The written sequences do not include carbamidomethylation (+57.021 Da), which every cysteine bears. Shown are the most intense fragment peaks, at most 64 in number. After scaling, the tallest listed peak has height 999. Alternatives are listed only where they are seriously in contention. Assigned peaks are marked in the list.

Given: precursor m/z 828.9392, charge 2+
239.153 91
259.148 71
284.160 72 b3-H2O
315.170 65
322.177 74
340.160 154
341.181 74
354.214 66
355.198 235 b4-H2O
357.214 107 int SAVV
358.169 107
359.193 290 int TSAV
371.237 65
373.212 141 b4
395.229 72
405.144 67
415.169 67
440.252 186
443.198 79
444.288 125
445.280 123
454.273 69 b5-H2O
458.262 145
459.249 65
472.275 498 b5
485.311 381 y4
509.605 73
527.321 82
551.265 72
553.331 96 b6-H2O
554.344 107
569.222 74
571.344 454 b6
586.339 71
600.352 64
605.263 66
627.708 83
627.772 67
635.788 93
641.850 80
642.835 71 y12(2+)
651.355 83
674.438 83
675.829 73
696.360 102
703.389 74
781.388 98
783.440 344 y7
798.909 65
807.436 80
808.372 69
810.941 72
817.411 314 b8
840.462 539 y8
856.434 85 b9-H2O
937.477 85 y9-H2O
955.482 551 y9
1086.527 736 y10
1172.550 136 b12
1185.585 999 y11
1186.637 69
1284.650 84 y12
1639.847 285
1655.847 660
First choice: ITSAVVMDGPSNPLQK
How sure: 0.90
PTMs: none
Molecular formula: C71H121N19O24S
Calculated monoisotopic mass: 1655.8553 Da
Matched intensity: 59%
Bonds covered: 7 of 15
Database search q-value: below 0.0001
Protein's organism: Brucella abortus
Order taken from the database: I1-A4, P10-N12, P13-K16

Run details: In terms of species, the sample is from Brucella abortus. Recorded for this sample: material: cell lysate; extract: Strep-tag affinity pull-down of MpcA (MagStrep XT beads). Protein digestion was performed with trypsin. Recorded on timsTOF Pro.